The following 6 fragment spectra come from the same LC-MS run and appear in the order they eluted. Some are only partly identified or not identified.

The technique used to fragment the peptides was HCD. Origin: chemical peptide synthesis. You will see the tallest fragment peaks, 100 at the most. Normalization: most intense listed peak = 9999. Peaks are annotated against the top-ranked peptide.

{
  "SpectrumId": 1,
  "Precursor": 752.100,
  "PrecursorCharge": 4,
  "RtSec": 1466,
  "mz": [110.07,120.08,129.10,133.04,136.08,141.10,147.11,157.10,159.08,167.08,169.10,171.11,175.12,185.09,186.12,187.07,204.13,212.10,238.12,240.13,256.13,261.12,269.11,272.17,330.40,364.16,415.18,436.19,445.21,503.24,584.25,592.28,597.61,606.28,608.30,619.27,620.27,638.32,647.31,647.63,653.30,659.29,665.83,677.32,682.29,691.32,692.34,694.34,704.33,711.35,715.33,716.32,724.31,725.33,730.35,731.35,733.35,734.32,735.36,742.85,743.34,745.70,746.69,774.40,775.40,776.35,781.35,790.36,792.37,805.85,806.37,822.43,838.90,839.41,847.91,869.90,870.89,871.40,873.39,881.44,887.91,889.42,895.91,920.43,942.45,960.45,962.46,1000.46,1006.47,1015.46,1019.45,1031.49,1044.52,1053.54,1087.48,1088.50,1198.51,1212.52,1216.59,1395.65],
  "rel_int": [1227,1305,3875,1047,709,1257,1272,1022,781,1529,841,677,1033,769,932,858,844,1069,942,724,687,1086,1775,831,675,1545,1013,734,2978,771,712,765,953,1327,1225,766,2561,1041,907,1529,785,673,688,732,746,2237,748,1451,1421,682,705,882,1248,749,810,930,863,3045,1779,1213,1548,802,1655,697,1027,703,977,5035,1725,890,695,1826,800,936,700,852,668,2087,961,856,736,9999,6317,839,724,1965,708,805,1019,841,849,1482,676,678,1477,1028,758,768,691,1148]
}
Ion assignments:
y(1) +R 175.12
y(2) +P 272.17
y(4) +C[Carbamidomethyl]A 503.24
y(6) +ST 691.32
y(7) +T 792.37
y(8) +P 889.42
y(8)++ 445.21
y(9) +A 960.45
y(10) +A 1031.49
y(12)++ +PS 608.30
b(2) +MH 269.11
b(12)++ 704.33
b(14)++ +GD 790.36
b(15)++ +P 838.90
b(16)++ +N 895.91
b(16)+++ 597.61
y(8)-H2O 871.40
y(9)-H2O 942.45
b(14)-H2O++ 781.35
internal AAP 240.13
internal LEGD 415.18
immonium H 110.07
immonium C(cam) 133.04
Rank 1: MHSTQDKSLHLEGDPNPSAAPTSTC[Carbamidomethyl]APR (fairly high, 90%)
Mods: carbamidomethylation on C25

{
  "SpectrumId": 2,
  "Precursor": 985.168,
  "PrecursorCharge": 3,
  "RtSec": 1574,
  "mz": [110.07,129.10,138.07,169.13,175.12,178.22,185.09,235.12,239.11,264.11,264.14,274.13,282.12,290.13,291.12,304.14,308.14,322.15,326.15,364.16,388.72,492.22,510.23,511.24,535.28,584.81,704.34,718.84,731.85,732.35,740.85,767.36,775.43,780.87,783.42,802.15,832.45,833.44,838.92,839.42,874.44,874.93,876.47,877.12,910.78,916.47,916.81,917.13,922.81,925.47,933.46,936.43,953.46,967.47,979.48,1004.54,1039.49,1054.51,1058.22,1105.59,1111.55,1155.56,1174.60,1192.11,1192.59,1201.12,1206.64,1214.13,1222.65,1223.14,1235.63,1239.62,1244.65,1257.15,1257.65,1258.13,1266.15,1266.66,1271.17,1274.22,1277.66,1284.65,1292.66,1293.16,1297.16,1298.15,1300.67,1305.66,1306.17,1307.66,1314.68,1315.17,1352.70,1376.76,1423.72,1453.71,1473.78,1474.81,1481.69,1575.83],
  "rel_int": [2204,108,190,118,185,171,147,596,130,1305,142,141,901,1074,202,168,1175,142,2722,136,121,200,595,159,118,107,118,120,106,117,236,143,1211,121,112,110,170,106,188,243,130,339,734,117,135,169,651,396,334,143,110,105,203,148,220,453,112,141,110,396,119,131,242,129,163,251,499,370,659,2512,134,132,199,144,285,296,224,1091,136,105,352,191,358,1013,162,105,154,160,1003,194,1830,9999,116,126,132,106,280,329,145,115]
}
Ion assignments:
y(1) +R 175.12
y(7) 775.43
y(8) +T 876.47
y(9) +Q 1004.54
y(10) +T 1105.59
y(11) +T 1206.64
y(12) +A 1277.66
y(13) +V 1376.76
y(14) +P 1473.78
y(23)++ 1222.65
y(24)++ +S 1266.15
y(25)++ +P 1314.68
b(3) +STH 326.15
b(5) +PS 510.23
b(7) +PP 704.34
b(14)++ 740.85
b(16)++ +PV 838.92
b(17)++ +A 874.44
b(24)++ 1239.62
y(23)-NH3++ 1214.13
y(24)-H2O++ 1257.15
y(24)-NH3++ 1257.65
y(25)-H2O++ 1305.66
y(25)-NH3++ 1306.17
b(3)-H2O 308.14
b(5)-H2O 492.22
b(14)-H2O++ 731.85
b(14)-NH3++ 732.35
b(15)-NH3++ 780.87
parent-NH3+++ 979.48
immonium H 110.07
b(16)++ M+1 839.42
Rank 1: STHPSPPTTRTSETPVATTQTPTTLTSR (high, 99%)
Mods: none

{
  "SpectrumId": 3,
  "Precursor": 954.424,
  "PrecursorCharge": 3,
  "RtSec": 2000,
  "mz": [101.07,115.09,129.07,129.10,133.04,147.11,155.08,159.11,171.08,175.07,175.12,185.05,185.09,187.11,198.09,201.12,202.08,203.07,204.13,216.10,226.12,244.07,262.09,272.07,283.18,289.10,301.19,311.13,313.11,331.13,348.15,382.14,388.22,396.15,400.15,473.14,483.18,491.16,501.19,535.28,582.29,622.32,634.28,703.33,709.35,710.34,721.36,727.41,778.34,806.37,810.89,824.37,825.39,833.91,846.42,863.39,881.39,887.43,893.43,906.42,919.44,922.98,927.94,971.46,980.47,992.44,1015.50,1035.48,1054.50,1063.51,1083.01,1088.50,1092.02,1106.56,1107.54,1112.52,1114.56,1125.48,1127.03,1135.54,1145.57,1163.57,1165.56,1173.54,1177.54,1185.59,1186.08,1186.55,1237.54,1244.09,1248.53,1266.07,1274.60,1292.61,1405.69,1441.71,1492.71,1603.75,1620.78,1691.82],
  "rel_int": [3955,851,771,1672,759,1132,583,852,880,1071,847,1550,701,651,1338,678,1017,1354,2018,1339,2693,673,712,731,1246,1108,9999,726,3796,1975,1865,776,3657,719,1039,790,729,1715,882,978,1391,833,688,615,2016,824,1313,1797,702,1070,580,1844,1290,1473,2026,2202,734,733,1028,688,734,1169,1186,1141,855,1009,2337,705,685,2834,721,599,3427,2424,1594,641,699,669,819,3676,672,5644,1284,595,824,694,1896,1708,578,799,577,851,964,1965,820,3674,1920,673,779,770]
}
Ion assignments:
y(1) +K 147.11
y(2) +G 204.13
y(3) +P 301.19
y(4) +S 388.22
y(5) +F 535.28
y(6) +S 622.32
y(7) +S 709.35
y(8) +D 824.37
y(11) +PGK 1106.56
y(12) +G 1163.57
y(12)++ 582.29
y(13) +E 1292.61
y(14) +L 1405.69
y(15) +S 1492.71
y(16) +Q 1620.78
y(16)++ 810.89
y(17) +A 1691.82
y(17)++ 846.42
y(18)++ +Y 927.94
y(19)++ +S 971.46
y(21)++ +PS 1063.51
y(22)++ +G 1092.02
y(23)++ +S 1135.54
y(24)++ +T 1186.08
y(25)++ +C[Carbamidomethyl] 1266.07
b(2) +DS 203.07
b(3) +Q 331.13
b(4) +C[Carbamidomethyl] 491.16
b(24)++ 1237.54
y(1)-H2O 129.10
y(2)-NH3 187.11
y(3)-H2O 283.18
y(8)-H2O 806.37
y(12)-H2O 1145.57
y(13)-H2O 1274.60
y(16)-NH3 1603.75
y(18)-NH3++ 919.44
y(21)-H2O++ 1054.50
y(22)-H2O++ 1083.01
y(23)-NH3++ 1127.03
y(24)-NH3++ 1177.54
b(2)-H2O 185.05
b(3)-H2O 313.11
b(4)-H2O 473.14
a(2) 175.07
internal GP 155.08
internal PS 185.09
internal SQ-H2O 198.09
internal SL 201.12
internal SQ 216.10
internal C[Carbamidomethyl]T-H2O 244.07
internal C[Carbamidomethyl]T 262.09
internal QC[Carbamidomethyl] 289.10
internal PSSYAQ 634.28
immonium Q 101.07
immonium C(cam) 133.04
Rank 1: DSQC[Carbamidomethyl]TSGPSSYAQSLEGPGKDSSFSPGK (high, 99%)
Mods: carbamidomethylation on C4

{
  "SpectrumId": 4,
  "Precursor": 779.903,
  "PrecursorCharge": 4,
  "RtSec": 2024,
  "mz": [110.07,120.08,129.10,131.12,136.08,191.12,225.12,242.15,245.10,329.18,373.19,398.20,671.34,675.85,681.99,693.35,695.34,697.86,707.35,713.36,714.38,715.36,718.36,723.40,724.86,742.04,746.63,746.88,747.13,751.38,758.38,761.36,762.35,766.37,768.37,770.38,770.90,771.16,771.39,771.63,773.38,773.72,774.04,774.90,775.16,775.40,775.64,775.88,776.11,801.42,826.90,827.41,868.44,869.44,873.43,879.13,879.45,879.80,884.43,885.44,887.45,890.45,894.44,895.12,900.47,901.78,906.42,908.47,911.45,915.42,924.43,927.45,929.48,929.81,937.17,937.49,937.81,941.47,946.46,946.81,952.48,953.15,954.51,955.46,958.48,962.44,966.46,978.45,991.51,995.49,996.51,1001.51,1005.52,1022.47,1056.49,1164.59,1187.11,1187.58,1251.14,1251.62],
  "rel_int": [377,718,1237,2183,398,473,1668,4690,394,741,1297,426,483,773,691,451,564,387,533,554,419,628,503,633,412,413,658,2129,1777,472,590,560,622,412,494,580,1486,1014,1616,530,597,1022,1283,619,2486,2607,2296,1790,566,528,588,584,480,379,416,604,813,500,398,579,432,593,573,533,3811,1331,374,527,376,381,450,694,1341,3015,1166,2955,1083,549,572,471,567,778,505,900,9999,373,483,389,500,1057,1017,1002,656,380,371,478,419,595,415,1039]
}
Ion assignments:
y(25)++++ 697.86
b(2) +LQ 242.15
b(3) +S 329.18
b(10) 941.47
b(13)++ +RPF 671.34
b(22)+++ 801.42
y(1)-H2O 129.10
y(15)-H2O++ 879.45
y(17)-H2O++ 1001.51
b(2)-NH3 225.12
b(4)-H2O 398.20
b(10)-NH3 924.43
parent-H2O++++ 775.40
parent-NH3++++ 775.64
immonium F 120.08
immonium Y 136.08
Rank 1: LQSSPNSGAVRPFYASENLRQVPDKPMK (low, 60%)

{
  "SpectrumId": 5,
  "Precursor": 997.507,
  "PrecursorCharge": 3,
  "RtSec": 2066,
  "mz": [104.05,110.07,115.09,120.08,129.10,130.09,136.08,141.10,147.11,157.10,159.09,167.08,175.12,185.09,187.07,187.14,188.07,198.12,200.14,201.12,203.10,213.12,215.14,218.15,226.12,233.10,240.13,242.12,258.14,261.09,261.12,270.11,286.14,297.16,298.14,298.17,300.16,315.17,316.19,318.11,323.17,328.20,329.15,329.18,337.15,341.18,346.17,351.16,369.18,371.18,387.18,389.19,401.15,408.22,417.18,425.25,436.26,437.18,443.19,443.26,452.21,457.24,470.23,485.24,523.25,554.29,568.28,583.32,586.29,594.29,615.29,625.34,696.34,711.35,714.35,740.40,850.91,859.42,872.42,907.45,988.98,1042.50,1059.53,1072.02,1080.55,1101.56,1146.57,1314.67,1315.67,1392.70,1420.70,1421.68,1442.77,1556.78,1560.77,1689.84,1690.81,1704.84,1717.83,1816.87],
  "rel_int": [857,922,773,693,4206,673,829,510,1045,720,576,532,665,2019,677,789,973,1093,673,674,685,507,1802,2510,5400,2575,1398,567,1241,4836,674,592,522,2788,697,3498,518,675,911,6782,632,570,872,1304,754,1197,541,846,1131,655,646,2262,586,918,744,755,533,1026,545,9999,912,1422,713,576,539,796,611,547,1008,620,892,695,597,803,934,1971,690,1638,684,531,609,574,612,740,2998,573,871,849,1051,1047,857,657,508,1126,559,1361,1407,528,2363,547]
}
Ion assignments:
y(1) +K 147.11
y(2) +A 218.15
y(4) +PQ 443.26
y(7) +PAE 740.40
y(10) +PTY 1101.56
y(12) +GR 1314.67
y(13) +Q 1442.77
y(14) +N 1556.78
y(20)++ 1080.55
b(2) +ME 261.09
b(3) +G 318.11
b(4) +V 417.18
y(1)-H2O 129.10
y(1)-NH3 130.09
y(2)-H2O 200.14
y(2)-NH3 201.12
y(3)-H2O 328.20
y(3)-NH3 329.18
y(4)-H2O 425.25
y(5)-H2O 554.29
y(6)-H2O 625.34
y(20)-NH3++ 1072.02
b(7)-H2O 714.35
a(2) 233.10
a(4) 389.19
internal GVT-H2O 240.13
internal PSG 242.12
internal GVT 258.14
internal EGV 286.14
internal PQA 297.16
internal PAE 298.14
internal TTL-H2O 298.17
internal TTL 316.19
internal PSGS 329.15
internal VPSG 341.18
internal EGVT 387.18
internal PSGSK 457.24
internal PAEPQ 523.25
immonium M 104.05
immonium F 120.08
immonium Y 136.08
y(12) M+1 1315.67
Rank 1: MEGVTTLVPSGSKFNQGRPTYPAEPQAK (fairly high, 90%)
Mods: none

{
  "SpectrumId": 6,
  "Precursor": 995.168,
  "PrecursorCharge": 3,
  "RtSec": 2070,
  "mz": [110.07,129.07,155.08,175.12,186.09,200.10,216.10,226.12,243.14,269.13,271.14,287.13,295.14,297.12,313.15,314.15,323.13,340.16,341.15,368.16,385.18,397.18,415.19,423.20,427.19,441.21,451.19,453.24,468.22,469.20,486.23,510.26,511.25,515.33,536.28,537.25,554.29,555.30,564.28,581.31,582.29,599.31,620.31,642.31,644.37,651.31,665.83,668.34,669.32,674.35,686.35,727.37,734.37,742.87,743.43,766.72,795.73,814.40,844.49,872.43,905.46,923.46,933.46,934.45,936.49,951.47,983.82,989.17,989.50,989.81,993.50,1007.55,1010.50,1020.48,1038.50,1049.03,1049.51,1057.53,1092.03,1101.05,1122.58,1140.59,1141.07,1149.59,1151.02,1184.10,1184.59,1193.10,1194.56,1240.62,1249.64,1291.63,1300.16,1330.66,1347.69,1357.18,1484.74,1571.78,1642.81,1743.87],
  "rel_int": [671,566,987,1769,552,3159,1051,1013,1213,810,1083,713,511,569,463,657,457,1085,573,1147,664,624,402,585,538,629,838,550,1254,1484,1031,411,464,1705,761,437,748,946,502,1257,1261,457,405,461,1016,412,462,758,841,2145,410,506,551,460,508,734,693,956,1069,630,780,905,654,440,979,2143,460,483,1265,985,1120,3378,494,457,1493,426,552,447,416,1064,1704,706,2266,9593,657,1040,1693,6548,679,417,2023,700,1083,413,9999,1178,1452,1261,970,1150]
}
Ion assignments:
y(1) +R 175.12
y(4) +NLI 515.33
y(5) +E 644.37
y(7) +TV 844.49
y(8) +Y 1007.55
y(9) +D 1122.58
y(11) +PQ 1347.69
y(11)++ 674.35
y(12) +H 1484.74
y(12)++ 742.87
y(13) +S 1571.78
y(14) +A 1642.81
y(15) +T 1743.87
y(15)++ 872.43
y(16)++ +K 936.49
y(17)++ +N 993.50
y(18)++ +Q 1057.53
y(19)++ +S 1101.05
y(20)++ +P 1149.59
y(21)++ +S 1193.10
y(22)++ +L 1249.64
y(23)++ +T 1300.16
y(24)++ +N 1357.18
b(2) +AG 129.07
b(3) +A 200.10
b(4) +A 271.14
b(5) +N 385.18
b(6) +T 486.23
b(7) +L 599.31
b(8) +S 686.35
b(13) 1240.62
y(11)-NH3 1330.66
y(11)-NH3++ 665.83
y(12)-NH3++ 734.37
y(18)-NH3++ 1049.03
y(19)-H2O++ 1092.03
y(20)-NH3++ 1141.07
y(21)-H2O++ 1184.10
y(21)-NH3++ 1184.59
y(23)-NH3++ 1291.63
b(5)-NH3 368.16
b(6)-H2O 468.22
b(6)-NH3 469.20
b(7)-H2O 581.31
b(7)-NH3 582.29
b(8)-H2O 668.34
b(8)-NH3 669.32
a(4) 243.14
parent-H2O+++ 989.17
parent-NH3+++ 989.50
internal AN 186.09
internal NT 216.10
internal PQ 226.12
internal ANT-H2O 269.13
internal ANT 287.13
internal PSQ-H2O 295.14
internal PSQ 313.15
internal GAAN 314.15
internal PQD 341.15
internal TASH 397.18
internal PSQN 427.19
immonium H 110.07
Rank 1: AGAANTLSPSQNKTASHPQDYTVENLIR (high, 99%)
Mods: none